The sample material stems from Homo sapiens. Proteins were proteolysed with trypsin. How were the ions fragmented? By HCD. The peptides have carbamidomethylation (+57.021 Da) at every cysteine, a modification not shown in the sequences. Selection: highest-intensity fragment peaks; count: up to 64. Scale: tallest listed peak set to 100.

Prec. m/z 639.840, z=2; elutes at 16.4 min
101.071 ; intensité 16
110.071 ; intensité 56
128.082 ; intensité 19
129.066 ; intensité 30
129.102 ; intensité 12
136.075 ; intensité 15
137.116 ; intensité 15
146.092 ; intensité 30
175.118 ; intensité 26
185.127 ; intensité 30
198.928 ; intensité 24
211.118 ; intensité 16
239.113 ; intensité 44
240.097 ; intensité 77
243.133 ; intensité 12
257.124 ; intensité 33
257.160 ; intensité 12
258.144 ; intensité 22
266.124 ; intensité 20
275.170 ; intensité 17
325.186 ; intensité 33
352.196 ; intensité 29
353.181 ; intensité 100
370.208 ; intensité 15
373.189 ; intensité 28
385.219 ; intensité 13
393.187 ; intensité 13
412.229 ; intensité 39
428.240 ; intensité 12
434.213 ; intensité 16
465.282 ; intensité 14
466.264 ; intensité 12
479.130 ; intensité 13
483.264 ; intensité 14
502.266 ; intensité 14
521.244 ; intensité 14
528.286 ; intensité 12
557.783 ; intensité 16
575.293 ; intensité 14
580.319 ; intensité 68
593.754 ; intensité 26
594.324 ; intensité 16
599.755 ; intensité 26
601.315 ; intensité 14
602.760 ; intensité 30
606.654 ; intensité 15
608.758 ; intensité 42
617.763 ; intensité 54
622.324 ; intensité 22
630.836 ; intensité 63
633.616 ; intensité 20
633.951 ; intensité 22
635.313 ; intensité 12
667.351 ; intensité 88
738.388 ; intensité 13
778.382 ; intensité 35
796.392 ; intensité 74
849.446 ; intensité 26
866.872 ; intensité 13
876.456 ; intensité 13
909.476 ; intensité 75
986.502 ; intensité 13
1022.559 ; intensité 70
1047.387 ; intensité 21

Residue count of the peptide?
11 amino acid residues.

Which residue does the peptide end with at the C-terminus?
K, that is, lysine.

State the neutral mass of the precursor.
1277.665 Da, where the mass equals 2 times (m/z − 1.00728).

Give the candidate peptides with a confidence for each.
1. QQLLESPAHQK: 99%

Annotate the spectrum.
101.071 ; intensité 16 a1
110.071 ; intensité 56 imm. H
128.082 ; intensité 19 n/a
129.066 ; intensité 30 n/a
129.102 ; intensité 12 y1-H2O
136.075 ; intensité 15 n/a
137.116 ; intensité 15 n/a
146.092 ; intensité 30 n/a
175.118 ; intensité 26 n/a
185.127 ; intensité 30 n/a
198.928 ; intensité 24 n/a
211.118 ; intensité 16 n/a
239.113 ; intensité 44 b2-H2O
240.097 ; intensité 77 b2-NH3
243.133 ; intensité 12 int LE
257.124 ; intensité 33 b2
257.160 ; intensité 12 y2-H2O
258.144 ; intensité 22 y2-NH3
266.124 ; intensité 20 int HQ
275.170 ; intensité 17 y2
325.186 ; intensité 33 n/a
352.196 ; intensité 29 b3-H2O
353.181 ; intensité 100 b3-NH3
370.208 ; intensité 15 b3
373.189 ; intensité 28 n/a
385.219 ; intensité 13 n/a
393.187 ; intensité 13 int SPAH
412.229 ; intensité 39 y3
428.240 ; intensité 12 n/a
434.213 ; intensité 16 int PAHQ
465.282 ; intensité 14 b4-H2O
466.264 ; intensité 12 b4-NH3
479.130 ; intensité 13 n/a
483.264 ; intensité 14 y4
502.266 ; intensité 14 n/a
521.244 ; intensité 14 n/a
528.286 ; intensité 12 n/a
557.783 ; intensité 16 b10-H2O++
575.293 ; intensité 14 n/a
580.319 ; intensité 68 y5
593.754 ; intensité 26 n/a
594.324 ; intensité 16 b5-H2O
599.755 ; intensité 26 n/a
601.315 ; intensité 14 n/a
602.760 ; intensité 30 n/a
606.654 ; intensité 15 n/a
608.758 ; intensité 42 n/a
617.763 ; intensité 54 n/a
622.324 ; intensité 22 n/a
630.836 ; intensité 63 precursor-H2O++
633.616 ; intensité 20 n/a
633.951 ; intensité 22 n/a
635.313 ; intensité 12 n/a
667.351 ; intensité 88 y6
738.388 ; intensité 13 n/a
778.382 ; intensité 35 y7-H2O
796.392 ; intensité 74 y7
849.446 ; intensité 26 b8-H2O
866.872 ; intensité 13 n/a
876.456 ; intensité 13 n/a
909.476 ; intensité 75 y8
986.502 ; intensité 13 b9-H2O
1022.559 ; intensité 70 y9
1047.387 ; intensité 21 n/a

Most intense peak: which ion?
m/z 353.181 = b3-NH3; the first 3 residues (QQL), charge 1+ after loss of ammonia.

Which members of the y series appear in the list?
y2, y3, y4, y5, y6, y7, y8 and y9.

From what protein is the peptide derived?
Calmodulin-regulated spectrin-associated protein 1 (CAMSAP1, Q5T5Y3), residues 212 to 222.

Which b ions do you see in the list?
b2 and b3.